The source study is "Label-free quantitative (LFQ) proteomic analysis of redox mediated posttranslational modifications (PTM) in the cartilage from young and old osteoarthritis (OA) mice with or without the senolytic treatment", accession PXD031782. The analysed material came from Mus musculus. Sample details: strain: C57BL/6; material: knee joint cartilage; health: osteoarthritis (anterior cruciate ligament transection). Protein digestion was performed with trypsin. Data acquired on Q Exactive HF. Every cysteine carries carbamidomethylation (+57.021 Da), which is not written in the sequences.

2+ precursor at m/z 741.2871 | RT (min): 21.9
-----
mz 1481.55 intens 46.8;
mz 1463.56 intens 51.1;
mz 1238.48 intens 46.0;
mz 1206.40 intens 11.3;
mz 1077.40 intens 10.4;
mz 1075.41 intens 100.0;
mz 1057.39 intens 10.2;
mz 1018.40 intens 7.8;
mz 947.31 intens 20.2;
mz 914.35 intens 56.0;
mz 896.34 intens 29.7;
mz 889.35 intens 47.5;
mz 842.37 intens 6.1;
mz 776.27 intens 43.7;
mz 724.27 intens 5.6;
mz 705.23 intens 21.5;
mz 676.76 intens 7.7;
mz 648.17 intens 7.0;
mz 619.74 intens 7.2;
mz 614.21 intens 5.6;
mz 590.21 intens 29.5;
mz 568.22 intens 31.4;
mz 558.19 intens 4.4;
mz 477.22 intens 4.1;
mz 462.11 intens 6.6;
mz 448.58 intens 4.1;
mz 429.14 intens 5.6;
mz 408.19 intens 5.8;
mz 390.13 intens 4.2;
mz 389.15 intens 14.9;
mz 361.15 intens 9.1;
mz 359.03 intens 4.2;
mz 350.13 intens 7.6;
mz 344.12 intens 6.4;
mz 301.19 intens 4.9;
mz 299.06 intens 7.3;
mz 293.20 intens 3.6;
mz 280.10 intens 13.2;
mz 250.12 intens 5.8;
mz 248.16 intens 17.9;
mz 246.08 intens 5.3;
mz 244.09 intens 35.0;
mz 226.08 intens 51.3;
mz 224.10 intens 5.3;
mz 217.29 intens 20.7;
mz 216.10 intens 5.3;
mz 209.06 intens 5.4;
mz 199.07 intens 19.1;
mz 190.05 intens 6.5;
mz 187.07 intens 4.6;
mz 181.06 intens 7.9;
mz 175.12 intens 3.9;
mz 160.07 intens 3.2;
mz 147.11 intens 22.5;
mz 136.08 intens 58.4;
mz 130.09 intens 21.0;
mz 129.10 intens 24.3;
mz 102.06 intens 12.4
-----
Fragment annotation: 102.06 is a1, 129.10 is y1-18, 130.09 is y1-17, 136.08 is imm. Y, 147.11 is y1, 187.07 is internal GE, 209.06 is internal AD[Cation:Na], 216.10 is a2, 226.08 is b2-18, 244.09 is b2, 248.16 is y2, 350.13 is internal YGE, 389.15 is b3-18, 390.13 is b3-17, 408.19 is y3, 568.22 is y4, 619.74 is y10^2, 676.76 is y11^2, 705.23 is y5, 776.27 is y6, 889.35 is y7, 896.34 is b8-18, 914.35 is b8, 1018.40 is y8, 1075.41 is y9, 1238.48 is y10
ID: ENYGELADCCTK with a sodium ion in place of a proton (+21.982 Da) (unlocalised)
Reliability: high
Organism: Mus musculus | Measured neutral mass: 1480.560 Da